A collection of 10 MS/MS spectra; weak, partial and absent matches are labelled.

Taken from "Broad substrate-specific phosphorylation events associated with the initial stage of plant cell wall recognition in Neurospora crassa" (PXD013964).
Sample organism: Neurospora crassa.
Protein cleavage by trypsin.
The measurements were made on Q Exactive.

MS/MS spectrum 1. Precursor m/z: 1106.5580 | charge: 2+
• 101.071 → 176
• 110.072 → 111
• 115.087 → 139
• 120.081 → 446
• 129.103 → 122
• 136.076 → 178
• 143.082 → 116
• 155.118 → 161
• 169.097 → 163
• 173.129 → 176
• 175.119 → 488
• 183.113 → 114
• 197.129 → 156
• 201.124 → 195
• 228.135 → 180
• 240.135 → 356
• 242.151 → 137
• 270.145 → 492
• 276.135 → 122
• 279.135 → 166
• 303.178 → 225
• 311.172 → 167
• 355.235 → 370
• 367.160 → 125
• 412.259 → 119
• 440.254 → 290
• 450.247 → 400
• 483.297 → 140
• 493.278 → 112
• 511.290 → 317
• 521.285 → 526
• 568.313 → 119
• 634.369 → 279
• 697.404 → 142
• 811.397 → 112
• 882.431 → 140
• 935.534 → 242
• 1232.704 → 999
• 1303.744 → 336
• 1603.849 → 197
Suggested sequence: SLS[+79.9663]LGAGGGEAPSLSTLLAFQR
Confidence: very likely, 85%
Not ruled out: S[+79.9663]LSLGAGGGEAPSLSTLLAFQR (long shot, 15%)
These differ only in where the modification sits.
Formula: C93H155N26O34P
Fragment ions, taking the likeliest candidate: y11 at 1232.704, y4 at 521.285, b3-H3PO4 at 270.145, y1 at 175.119, imm. F at 120.081, y3 at 450.247, y12 at 1303.744, b6-H3PO4 at 511.290, b5-H3PO4 at 440.254, y5 at 634.369, y8 at 935.534, y2 at 303.178, y16 at 1603.849, b2 at 201.124, a2 at 173.129, imm. Q at 101.071, internal AP at 169.097, b11-H3PO4 at 882.431, internal LGA at 242.151, internal FQ at 276.135, b7-H3PO4 at 568.313, b2-H2O at 183.113, b10-H3PO4 at 811.397

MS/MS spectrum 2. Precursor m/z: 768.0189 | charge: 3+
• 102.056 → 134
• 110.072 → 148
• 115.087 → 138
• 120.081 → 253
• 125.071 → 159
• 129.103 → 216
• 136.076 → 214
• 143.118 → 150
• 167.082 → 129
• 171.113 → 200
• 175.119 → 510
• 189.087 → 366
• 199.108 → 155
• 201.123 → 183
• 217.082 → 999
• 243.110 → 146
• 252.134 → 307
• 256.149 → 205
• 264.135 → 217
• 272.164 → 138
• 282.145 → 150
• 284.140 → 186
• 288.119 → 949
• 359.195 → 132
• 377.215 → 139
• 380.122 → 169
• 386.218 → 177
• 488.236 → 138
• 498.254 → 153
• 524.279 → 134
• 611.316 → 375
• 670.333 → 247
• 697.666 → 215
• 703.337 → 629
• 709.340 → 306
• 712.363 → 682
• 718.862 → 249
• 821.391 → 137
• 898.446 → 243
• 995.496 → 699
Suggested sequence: SEAVTPTTPAS[+79.9663]ANPWTSFTTR
Confidence: toss-up, 60%
Not ruled out: SEAVTPTT[+79.9663]PASANPWTSFTTR (long shot, 25%); SEAVTPT[+79.9663]TPASANPWTSFTTR (long shot, 10%)
These differ only in where the modification sits.
Fragment ions, taking the likeliest candidate: b2 at 217.082, b3 at 288.119, y8 at 995.496, y6 at 712.363, y1 at 175.119, y5 at 611.316, a2 at 189.087, imm. F at 120.081, y7 at 898.446, internal AV at 171.113, internal PW at 284.140, internal VT at 201.123, internal TP at 199.108, y8(2+) at 498.254, internal AV-CO at 143.118, y3 at 377.215, b5 at 488.236, y4 at 524.279, imm. E at 102.056

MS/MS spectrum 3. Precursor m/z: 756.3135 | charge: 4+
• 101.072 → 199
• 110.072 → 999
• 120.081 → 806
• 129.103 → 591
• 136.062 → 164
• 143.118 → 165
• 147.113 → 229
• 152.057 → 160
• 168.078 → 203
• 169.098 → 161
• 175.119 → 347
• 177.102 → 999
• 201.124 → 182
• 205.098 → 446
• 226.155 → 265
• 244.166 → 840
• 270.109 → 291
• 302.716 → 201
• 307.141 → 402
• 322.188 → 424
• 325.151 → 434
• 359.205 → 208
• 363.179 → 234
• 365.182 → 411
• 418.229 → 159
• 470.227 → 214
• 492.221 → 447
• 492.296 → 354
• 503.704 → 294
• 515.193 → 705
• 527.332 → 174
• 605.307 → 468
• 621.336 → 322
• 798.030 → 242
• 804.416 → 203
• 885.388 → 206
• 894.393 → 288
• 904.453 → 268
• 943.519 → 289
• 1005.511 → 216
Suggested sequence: QGTMDPGAHELPGS[+79.9663]DTEDHYSDAISSPK
Confidence: long shot, 30%
Not ruled out: QGTMDPGAHELPGSDT[+79.9663]EDHYSDAISSPK (long shot, 15%); QGTMDPGAHELPGSDTEDHY[+79.9663]SDAISSPK (long shot, 5%)
These differ only in where the modification sits.
Fragment ions, taking the likeliest candidate: imm. H at 110.072, y2 at 244.166, b5-H2O at 515.193, y1-H2O at 129.103, internal PGAHEL at 605.307, internal PGAHE at 492.221, b10-H2O(2+) at 503.704, b3-NH3 at 270.109, y17-H3PO4(2+) at 894.393, y2-H2O at 226.155, internal PGAH at 363.179, y1 at 147.113, y8 at 804.416, b2-H2O at 168.078, a1 at 101.072, y4 at 418.229

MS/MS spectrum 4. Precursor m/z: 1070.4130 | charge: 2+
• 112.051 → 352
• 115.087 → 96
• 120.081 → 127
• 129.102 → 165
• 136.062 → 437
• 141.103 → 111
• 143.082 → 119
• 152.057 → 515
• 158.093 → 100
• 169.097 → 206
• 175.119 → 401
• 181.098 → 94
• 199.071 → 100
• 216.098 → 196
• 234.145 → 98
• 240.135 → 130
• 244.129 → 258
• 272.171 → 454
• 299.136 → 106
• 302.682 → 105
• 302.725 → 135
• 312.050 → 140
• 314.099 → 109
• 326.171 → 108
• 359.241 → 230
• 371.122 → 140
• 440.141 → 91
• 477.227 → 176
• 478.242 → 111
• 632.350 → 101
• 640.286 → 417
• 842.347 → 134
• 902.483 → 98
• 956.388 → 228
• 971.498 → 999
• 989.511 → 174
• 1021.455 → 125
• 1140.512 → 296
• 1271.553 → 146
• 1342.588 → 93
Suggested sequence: S[+79.9663]EDGSGGQAMALNSDYGNMR
Confidence: very likely, 90%
Not ruled out: SEDGS[+79.9663]GGQAMALNSDYGNMR (long shot, 10%)
These differ only in where the modification sits.
Formula: C80H127N26O37PS2
Fragment ions, taking the likeliest candidate: y5 at 640.286, y1 at 175.119, y10 at 1140.512, y8 at 956.388, y4 at 477.227, y11 at 1271.553, b4-H3PO4 at 371.122, y7 at 842.347, b3-H3PO4 at 314.099, b2-H3PO4 at 199.071, y1-NH3 at 158.093, y12 at 1342.588

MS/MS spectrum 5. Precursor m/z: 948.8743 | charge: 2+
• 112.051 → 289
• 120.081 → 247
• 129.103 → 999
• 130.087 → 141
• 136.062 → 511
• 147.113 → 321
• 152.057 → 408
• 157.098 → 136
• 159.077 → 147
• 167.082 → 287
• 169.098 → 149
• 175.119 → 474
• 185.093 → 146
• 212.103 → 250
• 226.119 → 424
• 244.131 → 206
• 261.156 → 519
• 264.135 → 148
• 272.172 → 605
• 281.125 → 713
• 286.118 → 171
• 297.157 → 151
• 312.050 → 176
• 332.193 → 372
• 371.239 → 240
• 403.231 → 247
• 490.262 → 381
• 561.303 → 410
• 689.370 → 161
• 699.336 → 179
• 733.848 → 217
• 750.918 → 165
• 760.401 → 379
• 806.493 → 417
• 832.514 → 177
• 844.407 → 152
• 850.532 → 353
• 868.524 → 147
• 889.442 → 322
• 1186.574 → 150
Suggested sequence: FSS[+79.9663]PNS[+79.9663]DLEAQASAANK
Confidence: likely, 75%
Not ruled out: FS[+79.9663]SPNS[+79.9663]DLEAQASAANK (long shot, 20%)
These differ only in where the modification sits.
Fragment ions, taking the likeliest candidate: y1-H2O at 129.103, y2 at 261.156, y6 at 561.303, y5 at 490.262, y8 at 760.401, y3 at 332.193, y9 at 889.442, y1 at 147.113, y4 at 403.231, imm. F at 120.081, y2-NH3 at 244.131, y14-H3PO4(2+) at 699.336, y7 at 689.370, y12-H3PO4 at 1186.574, y1-NH3 at 130.087

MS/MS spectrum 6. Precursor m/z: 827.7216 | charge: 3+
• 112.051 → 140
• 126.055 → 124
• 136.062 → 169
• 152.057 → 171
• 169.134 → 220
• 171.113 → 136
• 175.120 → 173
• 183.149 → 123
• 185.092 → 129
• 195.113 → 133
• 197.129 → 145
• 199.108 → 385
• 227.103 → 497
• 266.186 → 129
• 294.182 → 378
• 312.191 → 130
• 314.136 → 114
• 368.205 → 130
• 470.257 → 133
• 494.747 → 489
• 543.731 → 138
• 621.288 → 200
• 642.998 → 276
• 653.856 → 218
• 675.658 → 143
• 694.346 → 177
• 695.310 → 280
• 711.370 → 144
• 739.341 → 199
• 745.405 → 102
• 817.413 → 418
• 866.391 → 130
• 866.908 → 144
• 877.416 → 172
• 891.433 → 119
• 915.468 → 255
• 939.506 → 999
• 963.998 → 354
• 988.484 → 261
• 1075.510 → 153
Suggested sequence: [+42.0106]-TSPEPPVPDDQRT[+79.9663]PPPPTFAGR
Confidence: very likely, 90%
Not ruled out: none close
Formula: C106H162N29O38P
Fragment ions: y9 at 939.506, y15-H3PO4(2+) at 817.413, internal PPV at 294.182, y18-H3PO4(2+) at 963.998, y17-H3PO4(2+) at 915.468, y12-H3PO4(2+) at 653.856, internal PPVPDD at 621.288, y1 at 175.120, y13-H3PO4(2+) at 711.370, y9(2+) at 470.257, y15(2+) at 866.391, internal SPE at 314.136, y7 at 745.405

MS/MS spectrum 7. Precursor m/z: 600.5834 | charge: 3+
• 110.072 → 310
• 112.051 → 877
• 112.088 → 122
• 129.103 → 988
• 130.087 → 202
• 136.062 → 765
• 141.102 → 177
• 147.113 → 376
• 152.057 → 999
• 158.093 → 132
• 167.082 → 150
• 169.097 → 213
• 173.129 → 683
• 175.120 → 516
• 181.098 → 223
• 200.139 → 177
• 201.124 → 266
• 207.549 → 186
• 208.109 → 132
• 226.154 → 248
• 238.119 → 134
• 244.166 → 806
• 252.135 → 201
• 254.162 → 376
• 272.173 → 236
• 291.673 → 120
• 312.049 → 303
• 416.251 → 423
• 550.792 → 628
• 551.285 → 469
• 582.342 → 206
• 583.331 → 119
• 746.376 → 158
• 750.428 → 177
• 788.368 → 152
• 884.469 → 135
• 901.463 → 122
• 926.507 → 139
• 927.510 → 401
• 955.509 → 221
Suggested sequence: RPSHS[+79.9663]S[+79.9663]ELSGADPTAK
Confidence: long shot, 35%
Not ruled out: RPS[+79.9663]HSS[+79.9663]ELSGADPTAK (long shot, 25%); RPS[+79.9663]HS[+79.9663]SELSGADPTAK (long shot, 20%)
These differ only in where the modification sits.
Fragment ions, taking the likeliest candidate: y1-H2O at 129.103, y4 at 416.251, y1 at 147.113, b2 at 254.162, imm. H at 110.072, y2-NH3 at 201.124, y1-NH3 at 130.087, y2-H2O at 200.139, y8 at 746.376, imm. R-NH3 at 112.088

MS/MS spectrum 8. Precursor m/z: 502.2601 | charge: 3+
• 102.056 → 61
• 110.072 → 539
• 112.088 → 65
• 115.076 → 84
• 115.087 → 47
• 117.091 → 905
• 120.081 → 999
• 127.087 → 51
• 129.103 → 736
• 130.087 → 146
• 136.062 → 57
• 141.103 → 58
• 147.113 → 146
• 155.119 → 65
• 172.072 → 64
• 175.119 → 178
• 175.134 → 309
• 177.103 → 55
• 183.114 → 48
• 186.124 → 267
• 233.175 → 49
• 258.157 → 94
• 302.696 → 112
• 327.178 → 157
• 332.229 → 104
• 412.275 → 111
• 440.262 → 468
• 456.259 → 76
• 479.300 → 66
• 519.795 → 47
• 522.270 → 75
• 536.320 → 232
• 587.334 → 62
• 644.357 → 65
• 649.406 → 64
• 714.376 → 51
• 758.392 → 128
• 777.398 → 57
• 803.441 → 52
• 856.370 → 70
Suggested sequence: RTS[+79.9663]IFGNLGFGKK
Confidence: very likely, 95%
Not ruled out: none close
Formula: C65H106N19O20P
Fragment ions: imm. F at 120.081, y1-H2O at 129.103, b4-H3PO4 at 440.262, internal GK at 186.124, y5 at 536.320, b3-H3PO4 at 327.178, y1 at 147.113, y1-NH3 at 130.087, b7-H3PO4 at 758.392, y3 at 332.229, b2 at 258.157, b7 at 856.370, y4 at 479.300, b6-H3PO4 at 644.357, imm. R-NH3 at 112.088, y6 at 649.406, internal GN at 172.072, b5-H3PO4 at 587.334, y8-NH3 at 803.441

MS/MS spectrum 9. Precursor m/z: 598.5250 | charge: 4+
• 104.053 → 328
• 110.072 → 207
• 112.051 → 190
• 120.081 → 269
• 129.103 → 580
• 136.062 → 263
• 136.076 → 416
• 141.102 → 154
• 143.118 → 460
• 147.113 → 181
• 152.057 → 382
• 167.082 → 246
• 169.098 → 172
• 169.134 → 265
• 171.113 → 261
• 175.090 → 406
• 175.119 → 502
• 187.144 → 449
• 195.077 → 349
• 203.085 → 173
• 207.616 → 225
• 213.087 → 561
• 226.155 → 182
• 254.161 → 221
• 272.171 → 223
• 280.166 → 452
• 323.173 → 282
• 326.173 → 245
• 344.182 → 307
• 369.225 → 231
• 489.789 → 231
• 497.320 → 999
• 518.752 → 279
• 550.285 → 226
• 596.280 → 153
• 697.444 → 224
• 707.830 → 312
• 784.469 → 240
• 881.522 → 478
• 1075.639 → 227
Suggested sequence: [+42.0106]-STIMASS[+79.9663]PTHT[+79.9663]PPPSTVPRPK
Confidence: toss-up, 40%
Not ruled out: [+42.0106]-STIMAS[+79.9663]S[+79.9663]PTHTPPPSTVPRPK (long shot, 15%); [+42.0106]-STIMAS[+79.9663]SPTHT[+79.9663]PPPSTVPRPK (long shot, 10%); [+42.0106]-STIMASSPT[+79.9663]HT[+79.9663]PPPSTVPRPK (long shot, 5%)
These differ only in where the modification sits.
Fragment ions, taking the likeliest candidate: y4 at 497.320, y1-H2O at 129.103, b2-H2O at 213.087, y8 at 881.522, imm. M at 104.053, b3 at 344.182, b3-H2O at 326.173, y7 at 784.469, y9(2+) at 489.789, imm. H at 110.072, y2-H2O at 226.155, y1 at 147.113

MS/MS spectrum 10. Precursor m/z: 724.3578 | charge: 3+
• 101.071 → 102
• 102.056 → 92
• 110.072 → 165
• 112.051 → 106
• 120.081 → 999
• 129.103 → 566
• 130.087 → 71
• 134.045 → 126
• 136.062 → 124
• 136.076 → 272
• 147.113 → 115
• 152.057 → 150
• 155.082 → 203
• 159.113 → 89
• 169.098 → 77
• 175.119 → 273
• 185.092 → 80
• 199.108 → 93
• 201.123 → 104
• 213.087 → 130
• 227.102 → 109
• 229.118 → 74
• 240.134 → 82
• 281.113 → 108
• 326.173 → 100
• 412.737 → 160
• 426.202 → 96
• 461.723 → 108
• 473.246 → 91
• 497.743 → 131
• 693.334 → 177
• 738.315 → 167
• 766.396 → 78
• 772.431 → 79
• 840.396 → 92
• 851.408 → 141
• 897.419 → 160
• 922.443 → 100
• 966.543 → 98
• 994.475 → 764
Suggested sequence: KAS[+79.9663]VGGSAIAAALPGFGYSPNR
Confidence: toss-up, 60%
Not ruled out: KASVGGS[+79.9663]AIAAALPGFGYSPNR (long shot, 30%)
These differ only in where the modification sits.
Fragment ions, taking the likeliest candidate: imm. F at 120.081, y9 at 994.475, y1 at 175.119, imm. Y at 136.076, internal PG at 155.082, y6 at 693.334, b8 at 738.315, b10-H3PO4(2+) at 412.737, y8 at 897.419, b9 at 851.408, y9(2+) at 497.743, b10(2+) at 461.723, b10 at 922.443, b12-H3PO4 at 966.543, b9(2+) at 426.202, y7 at 840.396, y4 at 473.246, internal SP at 185.092